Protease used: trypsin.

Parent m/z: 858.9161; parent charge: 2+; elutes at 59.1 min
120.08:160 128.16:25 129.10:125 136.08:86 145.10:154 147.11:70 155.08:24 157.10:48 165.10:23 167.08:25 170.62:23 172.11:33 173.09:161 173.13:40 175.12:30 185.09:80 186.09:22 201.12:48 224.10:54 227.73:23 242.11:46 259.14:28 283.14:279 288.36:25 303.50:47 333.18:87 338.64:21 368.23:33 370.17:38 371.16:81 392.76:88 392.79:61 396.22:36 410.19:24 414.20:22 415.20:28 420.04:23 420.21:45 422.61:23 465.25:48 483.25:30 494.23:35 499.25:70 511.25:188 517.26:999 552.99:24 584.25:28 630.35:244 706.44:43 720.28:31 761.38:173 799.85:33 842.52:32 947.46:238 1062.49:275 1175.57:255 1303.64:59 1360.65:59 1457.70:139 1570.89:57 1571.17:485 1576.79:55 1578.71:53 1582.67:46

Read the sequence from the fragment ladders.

Precursor neutral mass is 1715.818 Da (m/z 858.9161, charge state 2+).

y ions in order from the C-terminus, measured from water plus a proton (19.018):
y1 147.11: +128.09 = K
y 333.18: +186.07 = a gap that could be W, or A + D, or E + G
y 420.21: +87.03 = S
y 517.26: +97.05 = P
y 630.35: +113.09 = L/I
y 761.38: +131.03 = M
y 947.46: +186.08 = W
y 1062.49: +115.03 = D
y 1175.57: +113.08 = L/I
y 1303.64: +128.07 = Q
y 1360.65: +57.01 = G
y 1457.70: +97.05 = P
From the last y ion to the intact peptide (MH+): 259.12 = a gap that could be K + M

Starting from a proton (1.007), the b series reads from the N-terminus:
b2 173.09: +172.08 = a gap that could be A + T
b 414.20: +241.11 = an open gap

Between the cleavages of b 173.09 and y 1457.70, by the precursor mass: 87.04 = S

So far the sequence reads (172.08 Da)SPGQLDWMLPS(186.07 Da)K, with masses in place of the unread parts. I and L are not distinguished.

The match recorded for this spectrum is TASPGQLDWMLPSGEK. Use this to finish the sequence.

TA accounts for the 172.08 gap (calc. 172.085).
GE accounts for the 186.07 gap (calc. 186.064).
Calculated mass 1715.819 Da; observed 1715.818 Da.

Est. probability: 99%
Peak labels: 129.10 y1-H2O; 145.10 a2; 147.11 y1; 155.08 b2-H2O; 157.10 int(SP-CO); 167.08 int(SP-H2O); 173.09 b2; 185.09 int(SP); 186.09 int(GQ); 242.11 b3-H2O; 283.14 int(PGQ); 333.18 y3; 370.17 int(SPGQ); 371.16 int(PSGE); 396.22 int(PGQL); 414.20 b5; 415.20 int(LDW); 420.21 y4; 499.25 y5-H2O; 511.25 int(PGQLD); 517.26 y5; 630.35 y6; 761.38 y7; 947.46 y8; 1062.49 y9; 1175.57 y10; 1303.64 y11; 1360.65 y12; 1457.70 y13